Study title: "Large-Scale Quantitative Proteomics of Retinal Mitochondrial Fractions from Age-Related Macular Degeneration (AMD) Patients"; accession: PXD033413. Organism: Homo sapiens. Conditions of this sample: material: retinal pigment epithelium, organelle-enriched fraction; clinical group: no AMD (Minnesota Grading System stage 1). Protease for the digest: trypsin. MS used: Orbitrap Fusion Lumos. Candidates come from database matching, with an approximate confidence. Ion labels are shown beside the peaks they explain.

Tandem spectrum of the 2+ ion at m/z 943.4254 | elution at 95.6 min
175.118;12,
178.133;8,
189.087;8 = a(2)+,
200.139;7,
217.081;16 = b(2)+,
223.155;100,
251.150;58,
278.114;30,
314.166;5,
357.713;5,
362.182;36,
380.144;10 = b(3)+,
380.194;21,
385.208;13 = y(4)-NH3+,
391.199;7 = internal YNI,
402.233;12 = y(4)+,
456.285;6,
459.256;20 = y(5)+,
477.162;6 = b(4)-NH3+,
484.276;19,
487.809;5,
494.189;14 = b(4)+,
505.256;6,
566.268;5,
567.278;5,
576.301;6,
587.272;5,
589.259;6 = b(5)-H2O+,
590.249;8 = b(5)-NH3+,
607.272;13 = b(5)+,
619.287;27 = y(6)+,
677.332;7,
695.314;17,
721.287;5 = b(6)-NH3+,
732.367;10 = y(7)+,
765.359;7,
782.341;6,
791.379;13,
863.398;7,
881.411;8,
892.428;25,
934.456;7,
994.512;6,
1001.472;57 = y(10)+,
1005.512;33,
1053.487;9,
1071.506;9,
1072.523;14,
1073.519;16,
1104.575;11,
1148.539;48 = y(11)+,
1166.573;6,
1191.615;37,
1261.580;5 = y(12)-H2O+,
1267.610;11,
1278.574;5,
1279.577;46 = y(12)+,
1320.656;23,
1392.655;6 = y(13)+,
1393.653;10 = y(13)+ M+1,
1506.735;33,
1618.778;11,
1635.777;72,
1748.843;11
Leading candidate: SEYNIMFGPDIC[Carbamidomethyl]GPGTK
Confidence: firm, 99%
Runners-up: none in contention
Chemical formula: C82H124N20O27S2; Calculated monoisotopic mass: 1884.8386 Da; Share of listed intensity explained: 32%; Cleavages seen: 10 of 16; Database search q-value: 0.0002; From protein: Calreticulin (CALR, P27797); Residues: 126-142; Measured neutral mass: 1884.836 Da; Cleavage: one end was not made by the enzyme; Order taken from the database: S1-E2, G8-D10, P14-K17